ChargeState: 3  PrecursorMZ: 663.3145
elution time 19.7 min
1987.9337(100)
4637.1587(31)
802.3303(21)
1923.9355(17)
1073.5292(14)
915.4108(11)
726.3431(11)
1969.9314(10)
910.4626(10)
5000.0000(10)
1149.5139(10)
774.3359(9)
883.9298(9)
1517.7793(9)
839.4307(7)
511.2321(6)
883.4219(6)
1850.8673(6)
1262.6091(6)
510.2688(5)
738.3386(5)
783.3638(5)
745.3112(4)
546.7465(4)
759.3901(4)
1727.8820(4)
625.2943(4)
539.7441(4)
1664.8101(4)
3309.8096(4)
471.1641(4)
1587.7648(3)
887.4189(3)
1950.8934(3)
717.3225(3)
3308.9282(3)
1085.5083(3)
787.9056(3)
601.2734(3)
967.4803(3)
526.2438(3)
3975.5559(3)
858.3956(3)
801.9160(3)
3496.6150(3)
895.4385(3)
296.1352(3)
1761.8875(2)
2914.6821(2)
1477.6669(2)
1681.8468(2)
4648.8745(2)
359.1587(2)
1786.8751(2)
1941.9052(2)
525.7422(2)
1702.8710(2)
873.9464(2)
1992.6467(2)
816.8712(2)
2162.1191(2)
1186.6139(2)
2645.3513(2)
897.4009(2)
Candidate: [+57.0215]-HEM[+15.9949]PPHIYAITDTAYR
P(correct): 35%
Could also be: H[+57.0215]EM[+15.9949]PPHIYAITDTAYR (30%); HE[+57.0215]M[+15.9949]PPHIYAITDTAYR (20%)
These differ only in where the modification sits.
Protein's organism: Mus musculus; Neutral mass: 1986.922 Da
Fragment annotation, taking the likeliest candidate:
- a2, 296.1352
- b3, 471.1641
- y4, 510.2688
- b8^2+, 539.7441
- b5-CH4SO, 601.2734
- y5, 625.2943
- y6, 726.3431
- y13^2+, 759.3901
- a6, 774.3359
- b6, 802.3303
- b14-H2O^2+, 816.8712
- y7, 839.4307
- a7, 887.4189
- b7-H2O, 897.4009
- y8, 910.4626
- b7, 915.4108
- y9, 1073.5292
- b9, 1149.5139
- y10, 1186.6139
- b10, 1262.6091
- y13, 1517.7793
- y14, 1664.8101
- prec, 1987.9337

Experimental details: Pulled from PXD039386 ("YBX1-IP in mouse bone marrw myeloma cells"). The sample was taken from Mus musculus. Sample conditions: material: bone marrow myeloma cells; treatment: immunoprecipitation with anti-YBX1 antibody; extract: YBX1 immunoprecipitate, in-gel trypsin digest. The protein sample was treated with trypsin for digestion. Instrument used: Q Exactive HF. Fragmentation used: CID.